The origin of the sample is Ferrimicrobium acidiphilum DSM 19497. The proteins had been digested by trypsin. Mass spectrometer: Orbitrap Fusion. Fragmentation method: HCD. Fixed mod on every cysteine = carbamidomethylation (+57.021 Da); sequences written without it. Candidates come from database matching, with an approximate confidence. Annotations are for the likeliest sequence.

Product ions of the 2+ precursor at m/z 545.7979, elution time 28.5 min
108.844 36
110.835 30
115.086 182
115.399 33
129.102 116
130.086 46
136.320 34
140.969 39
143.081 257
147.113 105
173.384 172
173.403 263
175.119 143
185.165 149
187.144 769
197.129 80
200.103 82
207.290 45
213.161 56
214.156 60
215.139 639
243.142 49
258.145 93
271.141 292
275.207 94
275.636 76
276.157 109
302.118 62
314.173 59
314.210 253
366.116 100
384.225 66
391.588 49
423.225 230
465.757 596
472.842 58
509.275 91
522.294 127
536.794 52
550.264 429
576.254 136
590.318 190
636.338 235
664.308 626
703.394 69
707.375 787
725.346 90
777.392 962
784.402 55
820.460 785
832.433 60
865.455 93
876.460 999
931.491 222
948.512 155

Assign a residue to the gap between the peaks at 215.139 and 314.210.
The observed gap, 99.071, agrees with the residue mass of valine (V), 99.068.

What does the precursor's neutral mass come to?
1089.581 Da, where the mass equals 2 times (m/z − 1.00728).

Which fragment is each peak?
[(175.119, "y1"), (550.264, "y4"), (275.636, "y4^2+"), (664.308, "y5"), (777.392, "y6"), (876.460, "y7"), (215.139, "b2"), (314.210, "b3"), (197.129, "b2-H2O"), (187.144, "a2"), (536.794, "precursor-H2O^2+"), (185.165, "int(LV-CO)"), (213.161, "int(LV)")]

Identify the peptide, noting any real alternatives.
TLVINPYDR
Assignment confidence: almost certain, 99%